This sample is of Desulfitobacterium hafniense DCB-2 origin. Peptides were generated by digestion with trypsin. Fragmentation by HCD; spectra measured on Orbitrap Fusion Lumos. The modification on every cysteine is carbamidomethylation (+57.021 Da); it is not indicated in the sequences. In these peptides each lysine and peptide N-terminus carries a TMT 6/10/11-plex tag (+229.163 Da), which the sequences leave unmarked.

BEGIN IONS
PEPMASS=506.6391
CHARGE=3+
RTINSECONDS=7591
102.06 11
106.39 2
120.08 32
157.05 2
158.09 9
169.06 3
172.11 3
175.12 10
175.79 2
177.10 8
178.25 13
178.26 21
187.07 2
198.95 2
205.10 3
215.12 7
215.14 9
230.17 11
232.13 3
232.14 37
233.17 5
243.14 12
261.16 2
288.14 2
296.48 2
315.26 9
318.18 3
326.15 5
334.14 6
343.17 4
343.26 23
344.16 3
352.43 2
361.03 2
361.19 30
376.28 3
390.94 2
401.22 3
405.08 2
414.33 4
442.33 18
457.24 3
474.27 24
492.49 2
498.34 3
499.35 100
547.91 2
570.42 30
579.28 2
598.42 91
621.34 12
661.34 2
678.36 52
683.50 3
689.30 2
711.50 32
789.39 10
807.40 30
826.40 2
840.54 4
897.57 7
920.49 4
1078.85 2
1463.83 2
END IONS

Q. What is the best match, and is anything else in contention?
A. LVGVLEGFLEGR
Est. probability: 99%

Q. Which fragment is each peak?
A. 499.35: b3, 598.42: b4, 678.36: y6, 232.14: y2, 711.50: b5, 120.08: Imm-F, 570.42: a4, 361.19: y3, 807.40: y7, 474.27: y4, 343.26: b1, 442.33: b2, 621.34: y5, 243.14: int. LE, 230.17: intact tag, 102.06: Imm-E, 175.12: y1, 789.39: y7-H2O, 158.09: y1-NH3, 315.26: a1, 215.14: int. LE-CO, 177.10: int. GF-CO, 897.57: b7, 215.12: y2-NH3, 334.14: int. EGF, 233.17: int. FL-CO, 343.17: y3-H2O, 840.54: b6, 920.49: y8, 414.33: a2, 683.50: a5, 344.16: y3-NH3, 169.06: int. EG-H2O, 318.18: int. GFL, 205.10: int. GF, 457.24: y4-NH3, 261.16: int. FL, 661.34: y6-NH3, 187.07: int. EG